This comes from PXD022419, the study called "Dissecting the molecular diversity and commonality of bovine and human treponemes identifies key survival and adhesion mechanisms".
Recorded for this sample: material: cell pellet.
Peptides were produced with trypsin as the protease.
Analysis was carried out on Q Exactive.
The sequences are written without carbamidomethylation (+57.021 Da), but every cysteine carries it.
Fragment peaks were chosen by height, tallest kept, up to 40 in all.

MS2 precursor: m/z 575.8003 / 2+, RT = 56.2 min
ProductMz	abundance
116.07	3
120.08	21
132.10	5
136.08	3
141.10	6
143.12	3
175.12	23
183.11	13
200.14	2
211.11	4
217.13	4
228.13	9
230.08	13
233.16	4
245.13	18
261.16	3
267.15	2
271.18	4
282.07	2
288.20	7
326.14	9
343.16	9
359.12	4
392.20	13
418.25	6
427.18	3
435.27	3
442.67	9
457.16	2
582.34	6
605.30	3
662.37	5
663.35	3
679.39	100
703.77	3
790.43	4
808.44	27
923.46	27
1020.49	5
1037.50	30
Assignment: INDEPFFIR (prob. 0.99)
PTMs: none | Chemical formula: C54H79N13O15 | Mass error: +3.6 ppm | Intensity explained: 86% | Cleavages seen: 8 of 8 | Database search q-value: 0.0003 | Precursor neutral mass: 1149.586 Da | Order not shown by the fragments: none
Peak labels: [(120.08, "immonium F"), (175.12, "y1"), (200.14, "a2"), (211.11, "b2-NH3"), (217.13, "int(PF-CO)"), (228.13, "b2"), (230.08, "int(ND)"), (233.16, "int(FI-CO)"), (245.13, "int(PF)"), (261.16, "int(FI)"), (271.18, "y2-NH3"), (288.20, "y2"), (326.14, "b3-NH3"), (343.16, "b3"), (359.12, "int(NDE)"), (392.20, "int(PFF)"), (418.25, "y3-NH3"), (435.27, "y3"), (582.34, "y4"), (662.37, "y5-NH3"), (679.39, "y5"), (790.43, "y6-H2O"), (808.44, "y6"), (923.46, "y7"), (1020.49, "y8-NH3"), (1037.50, "y8")]